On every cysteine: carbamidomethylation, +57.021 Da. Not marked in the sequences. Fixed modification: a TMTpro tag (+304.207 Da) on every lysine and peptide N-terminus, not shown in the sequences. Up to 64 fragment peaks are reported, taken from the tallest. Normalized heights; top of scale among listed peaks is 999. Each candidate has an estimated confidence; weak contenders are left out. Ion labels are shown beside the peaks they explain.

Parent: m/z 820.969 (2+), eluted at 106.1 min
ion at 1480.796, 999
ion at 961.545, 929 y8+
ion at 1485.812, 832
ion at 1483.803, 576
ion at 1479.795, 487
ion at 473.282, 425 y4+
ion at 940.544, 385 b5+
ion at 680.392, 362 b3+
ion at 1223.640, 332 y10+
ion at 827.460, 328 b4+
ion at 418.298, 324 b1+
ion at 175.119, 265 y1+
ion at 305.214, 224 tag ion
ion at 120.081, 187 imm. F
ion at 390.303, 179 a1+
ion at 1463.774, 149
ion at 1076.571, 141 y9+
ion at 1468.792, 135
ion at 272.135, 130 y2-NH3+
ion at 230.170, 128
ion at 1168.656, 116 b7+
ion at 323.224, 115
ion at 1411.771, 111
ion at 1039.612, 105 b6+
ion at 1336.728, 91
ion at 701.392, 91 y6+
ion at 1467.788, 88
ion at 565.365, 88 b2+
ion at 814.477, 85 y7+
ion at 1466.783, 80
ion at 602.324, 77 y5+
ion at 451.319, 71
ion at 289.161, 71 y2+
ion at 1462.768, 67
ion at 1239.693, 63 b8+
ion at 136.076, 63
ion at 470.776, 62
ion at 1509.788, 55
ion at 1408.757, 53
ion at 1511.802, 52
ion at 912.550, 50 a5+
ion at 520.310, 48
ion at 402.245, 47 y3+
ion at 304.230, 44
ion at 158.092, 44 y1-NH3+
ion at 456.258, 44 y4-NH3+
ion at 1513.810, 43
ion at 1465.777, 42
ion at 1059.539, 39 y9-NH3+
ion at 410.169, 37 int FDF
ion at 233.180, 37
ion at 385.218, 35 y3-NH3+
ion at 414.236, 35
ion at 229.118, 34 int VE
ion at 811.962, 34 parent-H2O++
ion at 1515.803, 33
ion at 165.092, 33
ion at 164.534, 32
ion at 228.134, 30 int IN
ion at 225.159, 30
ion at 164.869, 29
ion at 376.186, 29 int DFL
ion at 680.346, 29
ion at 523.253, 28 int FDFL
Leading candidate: LFDFLVEAINR
Estimated confidence: near certain
Could also be: none found
Mods: only the fixed ones
Elemental formula: C71[13C]7H122N16[15N]2O20

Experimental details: Sampled organism(s): Homo sapiens. Digest: trypsin. Acquired on Orbitrap Exploris 480 with HCD.